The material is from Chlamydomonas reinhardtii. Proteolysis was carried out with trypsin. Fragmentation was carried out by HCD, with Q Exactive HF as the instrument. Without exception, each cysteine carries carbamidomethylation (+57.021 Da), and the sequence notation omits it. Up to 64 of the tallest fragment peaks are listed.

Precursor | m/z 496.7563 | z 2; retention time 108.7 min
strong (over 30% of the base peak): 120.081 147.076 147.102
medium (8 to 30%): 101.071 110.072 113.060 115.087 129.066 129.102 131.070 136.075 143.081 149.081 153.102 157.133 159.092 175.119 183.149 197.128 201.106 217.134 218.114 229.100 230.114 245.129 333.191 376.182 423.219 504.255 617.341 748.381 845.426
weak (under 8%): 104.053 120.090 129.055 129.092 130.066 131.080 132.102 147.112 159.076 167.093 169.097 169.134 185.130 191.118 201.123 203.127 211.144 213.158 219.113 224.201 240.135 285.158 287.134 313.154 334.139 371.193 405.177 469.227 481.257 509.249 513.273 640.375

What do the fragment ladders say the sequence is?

The precursor ion at m/z 496.7563 carries charge 2+, so its neutral mass is 991.498 Da.

y ions, from the C-terminus, starting at water plus a proton (19.018):
y1 147.112: +128.094 = K
y2 333.191: +186.079 = W
y4 504.255: +171.064 = maybe G + N; order not shown
y5 617.341: +113.086 = L/I
y6 748.381: +131.040 = M
y7 845.426: +97.045 = P
The whole peptide (MH+) lies 147.08 above the last y ion, matching F

These steps get as far as FPML{171.064}WK, leaving the gaps open. Any L could be I.

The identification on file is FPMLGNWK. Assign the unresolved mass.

Gap 171.064 -> GN (171.064)
Total: 991.495 Da calculated, 991.498 Da from the precursor.

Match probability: 99%
Assigned peaks: 147.11 is y1; 333.19 is y2; 504.26 is y4; 617.34 is y5; 748.38 is y6; 845.43 is y7; 423.22 is y7^2+; 245.13 is b2; 129.10 is y1-H2O; 217.13 is a2; 104.05 is M immonium; 120.08 is F immonium; 159.09 is W immonium